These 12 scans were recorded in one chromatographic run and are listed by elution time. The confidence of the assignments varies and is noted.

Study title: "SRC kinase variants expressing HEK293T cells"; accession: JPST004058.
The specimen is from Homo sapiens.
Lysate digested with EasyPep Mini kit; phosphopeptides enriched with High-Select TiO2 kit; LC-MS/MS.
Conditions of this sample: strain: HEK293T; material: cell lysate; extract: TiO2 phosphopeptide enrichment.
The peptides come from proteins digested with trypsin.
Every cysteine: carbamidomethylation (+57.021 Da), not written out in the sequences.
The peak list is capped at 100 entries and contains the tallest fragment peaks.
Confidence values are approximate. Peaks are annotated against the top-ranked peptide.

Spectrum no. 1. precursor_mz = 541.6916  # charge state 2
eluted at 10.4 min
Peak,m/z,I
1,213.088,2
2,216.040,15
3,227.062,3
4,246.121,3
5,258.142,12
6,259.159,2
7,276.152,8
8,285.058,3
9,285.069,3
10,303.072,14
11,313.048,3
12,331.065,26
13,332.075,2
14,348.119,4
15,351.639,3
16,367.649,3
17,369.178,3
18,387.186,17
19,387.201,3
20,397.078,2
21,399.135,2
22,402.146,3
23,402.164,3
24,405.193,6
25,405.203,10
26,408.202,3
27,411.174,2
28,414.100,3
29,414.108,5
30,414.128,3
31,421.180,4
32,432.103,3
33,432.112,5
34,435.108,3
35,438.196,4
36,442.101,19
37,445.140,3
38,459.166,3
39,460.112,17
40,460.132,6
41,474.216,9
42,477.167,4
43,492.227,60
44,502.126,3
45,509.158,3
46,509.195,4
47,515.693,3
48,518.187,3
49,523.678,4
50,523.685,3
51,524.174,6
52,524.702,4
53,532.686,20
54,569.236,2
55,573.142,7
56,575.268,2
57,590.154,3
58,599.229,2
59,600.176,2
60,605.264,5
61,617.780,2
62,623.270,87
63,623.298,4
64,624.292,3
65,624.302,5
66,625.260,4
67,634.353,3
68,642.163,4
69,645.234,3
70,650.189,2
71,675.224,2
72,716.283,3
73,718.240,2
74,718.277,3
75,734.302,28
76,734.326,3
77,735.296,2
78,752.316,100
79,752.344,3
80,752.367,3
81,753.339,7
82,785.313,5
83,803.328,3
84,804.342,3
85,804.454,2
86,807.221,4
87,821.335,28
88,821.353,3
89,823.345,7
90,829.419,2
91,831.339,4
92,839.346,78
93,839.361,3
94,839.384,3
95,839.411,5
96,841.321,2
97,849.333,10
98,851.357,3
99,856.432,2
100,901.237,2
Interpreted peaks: 276.152 = y2; 405.193 = y3; 492.227 = y4; 623.270 = y5; 752.316 = y6; 839.346 = y7; 331.065 = b2; 460.112 = b3; 807.221 = b6; 258.142 = y2-H2O; 387.186 = y3-H2O; 474.216 = y4-H2O; 605.264 = y5-H2O; 734.302 = y6-H2O; 735.296 = y6-NH3; 367.649 = y6-H2O^2; 821.335 = y7-H2O; 411.174 = y7-H2O^2; 442.101 = b3-H2O; 573.142 = b4-H2O; 216.040 = a1; 303.072 = a2; 432.112 = a3; 532.686 = precursor-H2O^2; 348.119 = internal SEM
Candidates, best first: {"Y(ph)SEMSEEK": 0.99}
Mass error: +1.1 ppm | Intensity explained: 69% | Bond coverage: 6 of 7 | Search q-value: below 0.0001 | Organism: Homo sapiens | Measured neutral mass: 1081.369 Da

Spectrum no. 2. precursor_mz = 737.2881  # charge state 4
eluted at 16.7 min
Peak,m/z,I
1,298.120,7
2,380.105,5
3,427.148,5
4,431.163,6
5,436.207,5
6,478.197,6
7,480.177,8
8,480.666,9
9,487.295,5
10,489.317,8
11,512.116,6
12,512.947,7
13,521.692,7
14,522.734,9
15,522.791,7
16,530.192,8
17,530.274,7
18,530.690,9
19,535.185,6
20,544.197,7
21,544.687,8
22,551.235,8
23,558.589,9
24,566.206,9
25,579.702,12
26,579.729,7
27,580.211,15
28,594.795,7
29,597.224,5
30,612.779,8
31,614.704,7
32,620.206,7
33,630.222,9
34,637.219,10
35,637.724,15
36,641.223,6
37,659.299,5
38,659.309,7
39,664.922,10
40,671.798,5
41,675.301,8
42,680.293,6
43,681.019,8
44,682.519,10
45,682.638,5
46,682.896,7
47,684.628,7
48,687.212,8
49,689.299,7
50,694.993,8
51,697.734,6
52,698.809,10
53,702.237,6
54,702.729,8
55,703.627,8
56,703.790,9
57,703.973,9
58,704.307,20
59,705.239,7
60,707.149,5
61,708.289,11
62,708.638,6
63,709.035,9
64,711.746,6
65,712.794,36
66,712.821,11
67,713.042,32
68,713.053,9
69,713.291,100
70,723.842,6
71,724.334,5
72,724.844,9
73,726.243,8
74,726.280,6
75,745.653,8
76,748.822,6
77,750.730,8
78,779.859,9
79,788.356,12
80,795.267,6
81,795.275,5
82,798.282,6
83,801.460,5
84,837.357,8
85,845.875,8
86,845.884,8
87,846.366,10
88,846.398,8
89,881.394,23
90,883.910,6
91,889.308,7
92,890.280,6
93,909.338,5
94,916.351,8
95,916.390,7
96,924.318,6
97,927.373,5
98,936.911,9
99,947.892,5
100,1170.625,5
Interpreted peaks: 487.295 = y4; 801.460 = y7; 530.274 = y9^2; 594.795 = y10^2; 659.309 = y11^2; 723.842 = y12^2; 788.356 = y13^2; 845.875 = y14^2; 881.394 = y15^2; 726.243 = b6; 750.730 = b12^2; 779.859 = y13-NH3^2; 837.357 = y14-NH3^2; 936.911 = y16-H2O^2; 544.197 = b9-H3PO4^2; 579.702 = b10-H3PO4^2; 637.219 = b11-H3PO4^2; 712.794 = precursor-H3PO4^4; 637.724 = b11-H3PO4^2 13C; 713.042 = precursor-H3PO4^4 13C; 713.291 = precursor-H3PO4^4 13C2
Candidates, best first: {"GRS(ph)TDEY(ph)SEADEEEEEEEGKPSRK": 0.30, "GRSTDEY(ph)S(ph)EADEEEEEEEGKPSRK": 0.20, "GRST(ph)DEY(ph)SEADEEEEEEEGKPSRK": 0.15, "GRS(ph)TDEYS(ph)EADEEEEEEEGKPSRK": 0.15, "none of these": 0.20}
Measured neutral mass: 2945.123 Da

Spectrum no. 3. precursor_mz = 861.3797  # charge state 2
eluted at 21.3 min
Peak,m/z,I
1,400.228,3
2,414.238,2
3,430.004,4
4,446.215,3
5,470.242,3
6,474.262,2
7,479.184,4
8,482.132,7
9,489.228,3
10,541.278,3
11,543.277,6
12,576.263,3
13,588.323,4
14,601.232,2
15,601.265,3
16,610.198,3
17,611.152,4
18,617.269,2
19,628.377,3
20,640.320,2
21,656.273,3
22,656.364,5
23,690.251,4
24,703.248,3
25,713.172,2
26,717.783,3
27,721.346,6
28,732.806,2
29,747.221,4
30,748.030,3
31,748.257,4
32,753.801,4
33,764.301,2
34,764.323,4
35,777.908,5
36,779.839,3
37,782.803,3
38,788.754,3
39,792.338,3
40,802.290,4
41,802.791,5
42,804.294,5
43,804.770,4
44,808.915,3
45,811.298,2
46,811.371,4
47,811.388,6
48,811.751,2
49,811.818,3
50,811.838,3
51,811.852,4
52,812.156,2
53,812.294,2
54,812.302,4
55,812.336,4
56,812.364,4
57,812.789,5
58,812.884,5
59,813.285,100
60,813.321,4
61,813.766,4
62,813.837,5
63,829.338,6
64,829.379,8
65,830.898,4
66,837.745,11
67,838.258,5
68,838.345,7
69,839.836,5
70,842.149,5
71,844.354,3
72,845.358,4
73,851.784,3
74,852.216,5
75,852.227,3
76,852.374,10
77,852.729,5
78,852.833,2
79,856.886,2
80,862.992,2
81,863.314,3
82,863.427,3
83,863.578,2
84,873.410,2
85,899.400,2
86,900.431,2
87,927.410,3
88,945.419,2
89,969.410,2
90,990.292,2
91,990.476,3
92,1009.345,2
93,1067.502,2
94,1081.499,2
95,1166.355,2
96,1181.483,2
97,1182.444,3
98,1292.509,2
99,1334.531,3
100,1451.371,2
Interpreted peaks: 474.262 = y4; 811.838 = y13^2; 414.238 = b4; 543.277 = b5; 656.364 = b6; 899.400 = b7; 717.783 = b12^2; 969.410 = b8-NH3; 829.379 = precursor-CH4SO^2; 852.374 = precursor-H2O^2
Candidates, best first: {"VKGEEIY(ph)SM(ox)DEGIR": 0.70, "VKGEEIYS(ph)M(ox)DEGIR": 0.20}
Organism: Homo sapiens | Measured neutral mass: 1720.745 Da

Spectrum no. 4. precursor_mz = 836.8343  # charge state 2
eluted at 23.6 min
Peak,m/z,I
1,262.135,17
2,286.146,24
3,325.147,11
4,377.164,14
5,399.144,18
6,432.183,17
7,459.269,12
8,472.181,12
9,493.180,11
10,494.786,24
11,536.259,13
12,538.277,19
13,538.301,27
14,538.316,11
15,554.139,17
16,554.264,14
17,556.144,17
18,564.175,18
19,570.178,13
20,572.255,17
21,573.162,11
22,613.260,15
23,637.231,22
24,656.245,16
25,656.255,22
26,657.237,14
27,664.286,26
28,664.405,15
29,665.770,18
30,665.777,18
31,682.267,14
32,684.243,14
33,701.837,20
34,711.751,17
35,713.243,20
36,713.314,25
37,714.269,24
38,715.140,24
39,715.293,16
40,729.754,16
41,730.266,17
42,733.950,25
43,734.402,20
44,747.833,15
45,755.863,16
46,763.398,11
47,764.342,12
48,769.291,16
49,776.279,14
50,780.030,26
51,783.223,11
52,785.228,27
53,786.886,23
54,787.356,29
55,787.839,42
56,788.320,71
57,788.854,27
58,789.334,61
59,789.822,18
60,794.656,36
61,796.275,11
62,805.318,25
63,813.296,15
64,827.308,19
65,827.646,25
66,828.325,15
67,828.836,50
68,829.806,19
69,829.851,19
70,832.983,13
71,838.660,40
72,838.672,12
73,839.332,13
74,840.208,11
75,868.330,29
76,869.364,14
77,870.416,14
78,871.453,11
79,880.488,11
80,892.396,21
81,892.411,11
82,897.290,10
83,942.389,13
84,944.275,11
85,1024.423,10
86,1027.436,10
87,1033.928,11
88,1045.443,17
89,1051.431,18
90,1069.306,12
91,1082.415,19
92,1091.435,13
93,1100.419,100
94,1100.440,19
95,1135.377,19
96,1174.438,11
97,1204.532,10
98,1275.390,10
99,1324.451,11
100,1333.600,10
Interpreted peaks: 262.135 = y2; 377.164 = y3; 805.318 = y7; 1135.377 = y9; 729.754 = y11^2; 538.277 = b4; 868.330 = b6; 1174.438 = y10-H3PO4; 787.839 = precursor-H3PO4^2; 828.325 = precursor-NH3^2
Candidates, best first: {"LTWHS(ph)YPSEDDDK": 0.60, "LTWHSY(ph)PSEDDDK": 0.30}
Organism: Homo sapiens | Measured neutral mass: 1671.654 Da

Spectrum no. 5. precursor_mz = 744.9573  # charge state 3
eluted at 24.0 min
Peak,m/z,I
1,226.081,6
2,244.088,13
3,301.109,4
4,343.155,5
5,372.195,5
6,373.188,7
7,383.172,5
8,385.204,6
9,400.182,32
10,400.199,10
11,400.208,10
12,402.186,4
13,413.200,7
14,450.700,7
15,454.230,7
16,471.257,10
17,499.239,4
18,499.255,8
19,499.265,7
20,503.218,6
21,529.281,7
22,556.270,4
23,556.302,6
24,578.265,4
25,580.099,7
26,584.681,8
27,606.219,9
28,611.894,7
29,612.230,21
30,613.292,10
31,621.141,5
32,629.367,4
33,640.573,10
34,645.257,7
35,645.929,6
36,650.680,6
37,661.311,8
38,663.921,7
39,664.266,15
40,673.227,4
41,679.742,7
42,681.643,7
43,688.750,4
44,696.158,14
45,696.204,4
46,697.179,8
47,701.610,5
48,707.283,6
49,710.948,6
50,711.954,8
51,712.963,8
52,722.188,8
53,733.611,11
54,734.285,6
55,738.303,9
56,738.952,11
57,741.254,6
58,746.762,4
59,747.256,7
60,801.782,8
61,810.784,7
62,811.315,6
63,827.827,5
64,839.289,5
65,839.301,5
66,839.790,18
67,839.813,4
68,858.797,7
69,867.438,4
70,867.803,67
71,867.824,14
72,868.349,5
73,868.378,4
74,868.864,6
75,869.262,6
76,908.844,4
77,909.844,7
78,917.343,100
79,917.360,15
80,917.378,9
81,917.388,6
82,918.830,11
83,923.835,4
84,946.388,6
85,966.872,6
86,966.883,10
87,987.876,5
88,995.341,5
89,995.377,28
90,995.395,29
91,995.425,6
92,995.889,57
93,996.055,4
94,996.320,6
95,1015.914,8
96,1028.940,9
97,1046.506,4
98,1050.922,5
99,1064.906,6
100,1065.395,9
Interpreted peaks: 688.750 = y9^2; 810.784 = y11^2; 839.301 = y12^2; 867.803 = y13^2; 917.343 = y14^2; 966.872 = y15^2; 995.377 = y16^2; 663.921 = y16^3; 244.088 = b2; 301.109 = b3; 400.182 = b4; 499.255 = b5; 556.270 = b6; 613.292 = b7; 679.742 = y9-H2O^2; 801.782 = y11-H2O^2; 858.797 = y13-H2O^2; 226.081 = b2-H2O; 471.257 = a5; 738.952 = precursor-H2O^3; 385.204 = internal EGVV
Candidates, best first: {"NEGVVGGEDY(ph)EEVDRY(ph)SR": 0.65, "NEGVVGGEDYEEVDRY(ph)S(ph)R": 0.15, "NEGVVGGEDY(ph)EEVDRYS(ph)R": 0.10}
Organism: Homo sapiens | Measured neutral mass: 2231.850 Da

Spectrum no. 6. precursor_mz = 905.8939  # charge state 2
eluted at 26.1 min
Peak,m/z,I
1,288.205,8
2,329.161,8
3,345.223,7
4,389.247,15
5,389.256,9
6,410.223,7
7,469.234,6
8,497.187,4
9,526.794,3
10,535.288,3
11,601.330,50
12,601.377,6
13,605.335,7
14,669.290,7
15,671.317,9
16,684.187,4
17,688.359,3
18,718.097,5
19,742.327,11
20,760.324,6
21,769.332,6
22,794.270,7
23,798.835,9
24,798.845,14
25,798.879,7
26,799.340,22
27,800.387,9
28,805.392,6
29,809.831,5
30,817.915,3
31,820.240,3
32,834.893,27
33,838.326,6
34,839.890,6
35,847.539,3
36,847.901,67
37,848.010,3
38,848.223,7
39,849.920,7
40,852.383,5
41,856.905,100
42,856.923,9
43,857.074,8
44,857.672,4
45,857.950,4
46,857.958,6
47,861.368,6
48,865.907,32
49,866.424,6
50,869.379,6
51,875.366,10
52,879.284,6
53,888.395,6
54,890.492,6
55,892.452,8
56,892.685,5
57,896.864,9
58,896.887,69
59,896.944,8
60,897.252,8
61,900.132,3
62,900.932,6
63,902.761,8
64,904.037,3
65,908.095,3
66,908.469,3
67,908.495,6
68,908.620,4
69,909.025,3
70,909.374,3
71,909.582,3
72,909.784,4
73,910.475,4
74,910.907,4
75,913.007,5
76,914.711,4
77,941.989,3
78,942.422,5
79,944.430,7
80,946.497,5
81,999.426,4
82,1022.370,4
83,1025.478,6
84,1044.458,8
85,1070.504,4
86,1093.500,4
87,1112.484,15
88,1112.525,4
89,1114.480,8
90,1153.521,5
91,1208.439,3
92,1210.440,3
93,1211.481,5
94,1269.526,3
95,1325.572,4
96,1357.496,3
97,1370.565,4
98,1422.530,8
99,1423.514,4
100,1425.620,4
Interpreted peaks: 288.205 = y2; 389.247 = y3; 601.330 = y5; 869.379 = y7; 1025.478 = y8; 798.845 = y12^2; 942.422 = b7; 1210.440 = b9; 1422.530 = b11; 1112.484 = b9-H3PO4; 1425.620 = b12-H3PO4; 809.831 = b13-H2O^2; 856.905 = precursor-H3PO4^2; 896.887 = precursor-H2O^2; 799.340 = y12^2 13C
Candidates, best first: {"VDNLTY(ph)RTS(ph)PDTLR": 0.50, "VDNLT(ph)YRTS(ph)PDTLR": 0.25, "VDNLTY(ph)RT(ph)SPDTLR": 0.05, "none of these": 0.20}
Organism: Homo sapiens | Measured neutral mass: 1809.773 Da

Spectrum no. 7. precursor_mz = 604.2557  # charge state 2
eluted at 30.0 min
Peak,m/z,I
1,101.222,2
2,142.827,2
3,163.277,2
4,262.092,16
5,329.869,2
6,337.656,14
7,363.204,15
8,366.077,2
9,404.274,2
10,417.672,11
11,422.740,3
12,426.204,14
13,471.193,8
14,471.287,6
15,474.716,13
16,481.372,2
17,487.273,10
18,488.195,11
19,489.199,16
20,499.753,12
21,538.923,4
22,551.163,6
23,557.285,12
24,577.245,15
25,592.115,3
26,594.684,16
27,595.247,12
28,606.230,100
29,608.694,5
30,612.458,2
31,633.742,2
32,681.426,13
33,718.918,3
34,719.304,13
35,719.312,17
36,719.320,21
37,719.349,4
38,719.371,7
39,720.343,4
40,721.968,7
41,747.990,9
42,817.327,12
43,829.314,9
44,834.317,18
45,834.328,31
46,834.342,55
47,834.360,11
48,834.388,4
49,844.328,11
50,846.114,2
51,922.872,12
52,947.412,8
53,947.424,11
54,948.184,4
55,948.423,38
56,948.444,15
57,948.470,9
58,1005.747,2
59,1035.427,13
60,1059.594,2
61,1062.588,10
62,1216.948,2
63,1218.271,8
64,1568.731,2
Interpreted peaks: 363.204 = y3; 606.230 = y4; 719.312 = y5; 834.342 = y6; 417.672 = y6^2; 947.424 = y7; 489.199 = b4; 817.327 = y6-NH3; 471.193 = b4-H2O; 595.247 = precursor-H2O^2
Candidates, best first: {"EMIDIY(ph)STR": 0.99}
Mass error: -1.9 ppm | Intensity explained: 35% | Bond coverage: 5 of 8 | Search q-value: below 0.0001 | Organism: Homo sapiens | Measured neutral mass: 1206.497 Da

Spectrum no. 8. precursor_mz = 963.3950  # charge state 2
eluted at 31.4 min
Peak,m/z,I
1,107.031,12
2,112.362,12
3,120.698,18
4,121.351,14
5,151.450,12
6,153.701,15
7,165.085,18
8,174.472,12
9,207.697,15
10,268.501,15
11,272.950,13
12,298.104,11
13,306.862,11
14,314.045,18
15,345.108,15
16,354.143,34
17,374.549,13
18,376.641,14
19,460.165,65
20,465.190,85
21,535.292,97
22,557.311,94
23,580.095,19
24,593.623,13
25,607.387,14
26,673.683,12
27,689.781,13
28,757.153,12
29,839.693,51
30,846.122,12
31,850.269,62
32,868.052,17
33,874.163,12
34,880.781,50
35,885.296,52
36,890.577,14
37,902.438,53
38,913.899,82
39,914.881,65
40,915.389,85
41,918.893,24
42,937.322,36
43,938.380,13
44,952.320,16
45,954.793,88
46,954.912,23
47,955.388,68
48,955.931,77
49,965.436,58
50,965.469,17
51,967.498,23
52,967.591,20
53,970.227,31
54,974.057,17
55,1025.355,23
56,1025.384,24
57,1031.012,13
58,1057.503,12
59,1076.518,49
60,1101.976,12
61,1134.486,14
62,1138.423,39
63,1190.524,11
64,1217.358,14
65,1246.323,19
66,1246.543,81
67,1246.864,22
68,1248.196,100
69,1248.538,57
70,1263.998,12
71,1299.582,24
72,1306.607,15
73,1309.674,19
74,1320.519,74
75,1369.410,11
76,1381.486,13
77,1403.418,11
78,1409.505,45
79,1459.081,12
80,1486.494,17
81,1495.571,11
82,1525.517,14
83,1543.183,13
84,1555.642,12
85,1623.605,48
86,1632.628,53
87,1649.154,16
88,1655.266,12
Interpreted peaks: 850.269 = y6; 937.322 = y7; 1486.494 = y12; 902.438 = b9; 1076.518 = b11; 1525.517 = y13-H2O
Candidates, best first: {"VGLIGSCTNSSY(ph)EDMGR": 0.90}
Mass error: +3.0 ppm | Intensity explained: 9% | Bond coverage: 4 of 16 | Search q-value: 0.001 | Organism: Homo sapiens | Measured neutral mass: 1924.775 Da

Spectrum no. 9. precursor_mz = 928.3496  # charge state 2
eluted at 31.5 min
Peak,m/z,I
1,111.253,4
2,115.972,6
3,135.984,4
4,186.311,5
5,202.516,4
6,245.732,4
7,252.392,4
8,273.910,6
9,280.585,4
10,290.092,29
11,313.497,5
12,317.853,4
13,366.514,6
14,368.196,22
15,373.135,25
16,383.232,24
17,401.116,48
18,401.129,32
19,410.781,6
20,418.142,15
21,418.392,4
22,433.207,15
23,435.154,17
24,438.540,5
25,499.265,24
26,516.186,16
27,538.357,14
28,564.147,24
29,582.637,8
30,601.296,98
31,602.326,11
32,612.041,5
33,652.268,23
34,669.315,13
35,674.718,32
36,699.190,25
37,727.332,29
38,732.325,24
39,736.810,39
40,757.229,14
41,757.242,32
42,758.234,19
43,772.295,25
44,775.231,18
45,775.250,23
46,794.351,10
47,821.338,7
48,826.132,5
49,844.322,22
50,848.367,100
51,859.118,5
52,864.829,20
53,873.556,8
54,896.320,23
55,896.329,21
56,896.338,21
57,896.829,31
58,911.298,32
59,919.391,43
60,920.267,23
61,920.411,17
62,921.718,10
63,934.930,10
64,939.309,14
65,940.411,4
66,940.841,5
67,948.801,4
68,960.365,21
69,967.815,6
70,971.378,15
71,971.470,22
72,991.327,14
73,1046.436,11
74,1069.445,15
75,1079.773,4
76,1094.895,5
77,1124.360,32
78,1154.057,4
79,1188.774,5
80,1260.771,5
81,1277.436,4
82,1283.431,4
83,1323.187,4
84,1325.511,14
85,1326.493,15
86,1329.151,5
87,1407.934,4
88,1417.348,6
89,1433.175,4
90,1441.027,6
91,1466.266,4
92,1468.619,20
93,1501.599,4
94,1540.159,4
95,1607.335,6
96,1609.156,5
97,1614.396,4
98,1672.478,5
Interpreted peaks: 433.207 = y3; 601.296 = y5; 732.325 = y6; 775.231 = b5; 1124.360 = b8; 401.116 = b3-H2O; 757.229 = b5-H2O; 991.327 = b7-H2O
Candidates, best first: {"ECEIY(ph)YADMPAEER": 0.90}
Mass error: +0.3 ppm | Intensity explained: 17% | Bond coverage: 4 of 13 | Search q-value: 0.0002 | Organism: Homo sapiens | Measured neutral mass: 1854.685 Da

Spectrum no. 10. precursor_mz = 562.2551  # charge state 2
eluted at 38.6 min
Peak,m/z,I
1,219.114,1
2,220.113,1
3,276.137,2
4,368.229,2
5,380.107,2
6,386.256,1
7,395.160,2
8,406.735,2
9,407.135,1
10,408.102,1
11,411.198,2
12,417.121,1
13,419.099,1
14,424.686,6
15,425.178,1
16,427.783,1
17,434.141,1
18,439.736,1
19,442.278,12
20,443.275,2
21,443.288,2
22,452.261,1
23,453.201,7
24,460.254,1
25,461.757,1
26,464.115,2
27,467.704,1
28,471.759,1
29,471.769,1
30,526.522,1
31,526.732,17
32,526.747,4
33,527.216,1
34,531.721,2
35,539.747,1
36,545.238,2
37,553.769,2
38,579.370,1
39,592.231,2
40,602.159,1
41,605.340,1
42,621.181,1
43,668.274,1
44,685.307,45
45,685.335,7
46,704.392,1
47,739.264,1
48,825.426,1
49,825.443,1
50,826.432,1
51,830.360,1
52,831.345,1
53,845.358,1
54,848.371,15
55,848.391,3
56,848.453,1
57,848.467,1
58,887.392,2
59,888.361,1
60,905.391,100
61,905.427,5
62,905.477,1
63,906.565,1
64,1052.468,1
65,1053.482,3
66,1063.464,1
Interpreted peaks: 442.278 = y4; 685.307 = y5; 848.371 = y6; 424.686 = y6^2; 905.391 = y7; 453.201 = y7^2; 1052.468 = y8; 526.732 = y8^2; 219.114 = b2; 276.137 = b3; 368.229 = y3-NH3; 668.274 = y5-NH3; 831.345 = y6-NH3; 888.361 = y7-NH3
Candidates, best first: {"AFGYY(ph)GPLR": 0.98}
Mass error: +5.1 ppm | Intensity explained: 71% | Bond coverage: 5 of 8 | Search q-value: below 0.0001 | Organism: Homo sapiens | Measured neutral mass: 1122.496 Da

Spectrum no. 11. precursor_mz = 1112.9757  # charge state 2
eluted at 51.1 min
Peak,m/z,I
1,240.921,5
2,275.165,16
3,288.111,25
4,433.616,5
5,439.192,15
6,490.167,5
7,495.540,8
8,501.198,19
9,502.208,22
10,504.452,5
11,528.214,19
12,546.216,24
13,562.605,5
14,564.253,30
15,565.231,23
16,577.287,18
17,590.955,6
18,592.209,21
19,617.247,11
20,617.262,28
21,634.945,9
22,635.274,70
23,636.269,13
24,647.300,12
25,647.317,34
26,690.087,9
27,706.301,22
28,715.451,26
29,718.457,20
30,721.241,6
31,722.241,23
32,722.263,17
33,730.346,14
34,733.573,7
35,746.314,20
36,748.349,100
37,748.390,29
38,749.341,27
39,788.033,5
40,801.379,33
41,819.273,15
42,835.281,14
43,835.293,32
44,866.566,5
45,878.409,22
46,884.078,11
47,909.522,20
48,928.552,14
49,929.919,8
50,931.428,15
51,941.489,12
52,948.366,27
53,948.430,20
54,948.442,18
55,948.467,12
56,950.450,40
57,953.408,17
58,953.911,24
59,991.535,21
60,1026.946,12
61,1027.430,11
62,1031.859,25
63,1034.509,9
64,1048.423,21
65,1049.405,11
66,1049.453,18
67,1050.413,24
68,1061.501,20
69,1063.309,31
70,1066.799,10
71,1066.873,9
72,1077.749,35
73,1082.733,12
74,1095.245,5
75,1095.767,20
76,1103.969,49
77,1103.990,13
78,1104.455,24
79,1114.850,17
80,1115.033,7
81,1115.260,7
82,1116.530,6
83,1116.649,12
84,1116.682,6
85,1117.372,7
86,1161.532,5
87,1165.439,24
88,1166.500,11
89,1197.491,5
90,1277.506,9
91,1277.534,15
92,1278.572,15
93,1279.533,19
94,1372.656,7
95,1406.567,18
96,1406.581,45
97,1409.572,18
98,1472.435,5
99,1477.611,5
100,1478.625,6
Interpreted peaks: 592.209 = y4; 721.241 = y5; 835.281 = y6; 948.366 = y7; 1049.405 = y8; 1277.534 = y10; 1406.567 = y11; 1477.611 = y12; 953.408 = y16^2; 1026.946 = y17^2; 635.274 = b6; 748.349 = b7; 948.430 = b9; 1061.501 = b10; 546.216 = b5-H2O; 617.262 = b6-H2O; 730.346 = b7-H2O; 801.379 = b8-H2O; 1372.656 = b13-H2O; 1103.969 = precursor-H2O^2; 1104.455 = precursor-NH3^2; 953.911 = y16^2 13C; 1478.625 = y12 13C
Candidates, best first: {"TAFDEAIAELDTLNEDSY(ph)K": 0.99}
Mass error: -4.1 ppm | Intensity explained: 32% | Bond coverage: 12 of 18 | Organism: Homo sapiens | Measured neutral mass: 2223.937 Da

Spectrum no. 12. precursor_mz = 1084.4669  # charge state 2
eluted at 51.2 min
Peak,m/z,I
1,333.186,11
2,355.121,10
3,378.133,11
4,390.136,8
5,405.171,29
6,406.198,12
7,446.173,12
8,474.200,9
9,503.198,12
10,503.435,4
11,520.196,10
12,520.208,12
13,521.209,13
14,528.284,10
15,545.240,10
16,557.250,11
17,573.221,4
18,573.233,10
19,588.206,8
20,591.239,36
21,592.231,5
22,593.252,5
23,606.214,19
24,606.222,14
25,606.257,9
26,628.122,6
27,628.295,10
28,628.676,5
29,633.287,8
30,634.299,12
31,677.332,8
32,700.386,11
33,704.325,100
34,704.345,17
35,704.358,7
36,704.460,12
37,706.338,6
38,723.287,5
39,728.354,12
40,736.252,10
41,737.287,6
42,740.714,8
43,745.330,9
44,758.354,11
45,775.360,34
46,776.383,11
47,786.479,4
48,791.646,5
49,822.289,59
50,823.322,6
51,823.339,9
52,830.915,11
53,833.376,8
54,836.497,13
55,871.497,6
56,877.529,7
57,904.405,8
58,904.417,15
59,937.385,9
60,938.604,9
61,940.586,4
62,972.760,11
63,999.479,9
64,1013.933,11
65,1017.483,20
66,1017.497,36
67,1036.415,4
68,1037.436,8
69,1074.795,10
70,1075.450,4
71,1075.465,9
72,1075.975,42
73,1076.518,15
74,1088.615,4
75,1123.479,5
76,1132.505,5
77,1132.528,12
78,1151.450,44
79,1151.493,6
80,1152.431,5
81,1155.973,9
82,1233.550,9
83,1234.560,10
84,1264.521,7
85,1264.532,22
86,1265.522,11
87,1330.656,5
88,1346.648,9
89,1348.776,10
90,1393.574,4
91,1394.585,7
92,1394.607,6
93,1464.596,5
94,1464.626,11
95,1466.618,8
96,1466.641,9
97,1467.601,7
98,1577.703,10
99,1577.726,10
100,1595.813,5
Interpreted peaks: 390.136 = y2; 606.214 = y4; 822.289 = y6; 1036.415 = y8; 1151.450 = y9; 1264.532 = y10; 1393.574 = y11; 1464.626 = y12; 1577.703 = y13; 405.171 = b4; 520.208 = b5; 591.239 = b6; 704.325 = b7; 775.360 = b8; 904.405 = b9; 1017.483 = b10; 1132.505 = b11; 1233.550 = b12; 1346.648 = b13; 588.206 = y4-H2O; 573.233 = b6-H2O; 999.479 = b10-H2O; 1075.465 = precursor-H2O^2; 1075.975 = precursor-NH3^2; 1234.560 = b12 13C
Candidates, best first: {"AAFDDAIAELDTLSEESY(ph)K": 0.99}
Mass error: -2.5 ppm | Intensity explained: 44% | Bond coverage: 12 of 18 | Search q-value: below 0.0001 | Organism: Homo sapiens | Measured neutral mass: 2166.919 Da